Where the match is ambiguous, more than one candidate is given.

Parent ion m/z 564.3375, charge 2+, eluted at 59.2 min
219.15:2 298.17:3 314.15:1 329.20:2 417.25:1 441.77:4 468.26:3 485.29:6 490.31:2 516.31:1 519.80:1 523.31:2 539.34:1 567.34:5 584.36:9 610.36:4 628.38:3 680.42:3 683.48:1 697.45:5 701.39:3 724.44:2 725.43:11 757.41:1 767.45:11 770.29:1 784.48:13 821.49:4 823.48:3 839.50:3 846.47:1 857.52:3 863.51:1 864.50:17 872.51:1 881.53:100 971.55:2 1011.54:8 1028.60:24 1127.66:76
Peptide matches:
1. VFKAHKELR, probability 85%
2. something else, probability 15%
Modifications: none
Monoisotopic mass: 1126.6611 Da
Mass error: -0.6 ppm
Intensity explained: 64%
Bond coverage: 3 of 8
Protein's organism: Homo sapiens
Annotation: y7 881.53 | prec 1127.66 | y8 1028.60 | y7-NH3 864.50 | a2 219.15 | y7-H2O 863.51 | y3 417.25

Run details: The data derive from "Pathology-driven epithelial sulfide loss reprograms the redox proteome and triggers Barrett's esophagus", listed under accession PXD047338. The sample was prepared from Homo sapiens. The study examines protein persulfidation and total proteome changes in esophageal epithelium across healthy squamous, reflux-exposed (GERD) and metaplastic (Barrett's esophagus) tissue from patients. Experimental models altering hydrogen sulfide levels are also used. Proteolytic enzyme: trypsin. Note that the instrument was timsTOF Pro 2.